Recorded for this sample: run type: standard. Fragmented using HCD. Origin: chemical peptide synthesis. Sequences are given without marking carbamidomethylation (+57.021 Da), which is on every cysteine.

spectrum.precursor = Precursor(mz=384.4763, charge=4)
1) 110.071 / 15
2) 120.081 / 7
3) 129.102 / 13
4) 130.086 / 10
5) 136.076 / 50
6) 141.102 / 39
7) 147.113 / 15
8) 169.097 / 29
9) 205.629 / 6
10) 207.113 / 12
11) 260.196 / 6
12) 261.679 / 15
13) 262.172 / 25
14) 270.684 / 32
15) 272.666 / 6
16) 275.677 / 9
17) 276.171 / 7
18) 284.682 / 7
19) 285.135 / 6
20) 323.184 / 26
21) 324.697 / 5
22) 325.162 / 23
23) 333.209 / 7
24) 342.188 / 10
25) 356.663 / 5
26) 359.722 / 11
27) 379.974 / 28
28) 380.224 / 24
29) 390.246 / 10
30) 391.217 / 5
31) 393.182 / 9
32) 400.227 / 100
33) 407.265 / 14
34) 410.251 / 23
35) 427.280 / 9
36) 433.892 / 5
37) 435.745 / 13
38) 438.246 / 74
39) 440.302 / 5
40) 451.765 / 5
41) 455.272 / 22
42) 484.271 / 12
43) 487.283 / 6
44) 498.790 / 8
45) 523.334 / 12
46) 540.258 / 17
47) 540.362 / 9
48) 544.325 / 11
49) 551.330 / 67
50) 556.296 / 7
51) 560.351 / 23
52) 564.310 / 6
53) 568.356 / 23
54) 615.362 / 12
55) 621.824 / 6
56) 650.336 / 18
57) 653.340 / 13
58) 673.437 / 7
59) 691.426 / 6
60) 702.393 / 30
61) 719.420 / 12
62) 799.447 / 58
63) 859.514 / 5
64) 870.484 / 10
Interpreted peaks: y1 (147.113), y2 (260.196), y3 (407.265), y4 (544.325), y4^2 (272.666), y5 (615.362), y6 (702.393), y7 (799.447), y7^2 (400.227), y8 (870.484), y8^2 (435.745), y9^2 (484.271), y9^3 (323.184), b3 (342.188), b4 (455.272), b5 (568.356), b5^2 (284.682), b6^2 (333.209), y1-H2O (129.102), y1-NH3 (130.086), y7-H2O^2 (391.217), b3-NH3 (325.162), b4-NH3 (438.246), b5-NH3 (551.330), b5-H2O^2 (275.677), b5-NH3^2 (276.171), b6-NH3^2 (324.697), b7-NH3 (719.420), b7-H2O^2 (359.722), b9-H2O^2 (451.765), b10-H2O^2 (487.283), a4 (427.280), a5 (540.362), precursor-H2O^4 (379.974), precursor-NH3^4 (380.224), internal PA-CO (141.102), internal PA (169.097), internal HF (285.135), internal PSAHF (540.258), internal PSAHFL (653.340), imm H (110.071), imm F (120.081)
Call: QGRLLPAPSAHFLK (confidence 99%)
PTMs: none; Elemental formula: C71H115N21O17; Monoisotopic mass: 1533.8780 Da; Intensity explained: 73%; Bond coverage: 11 of 13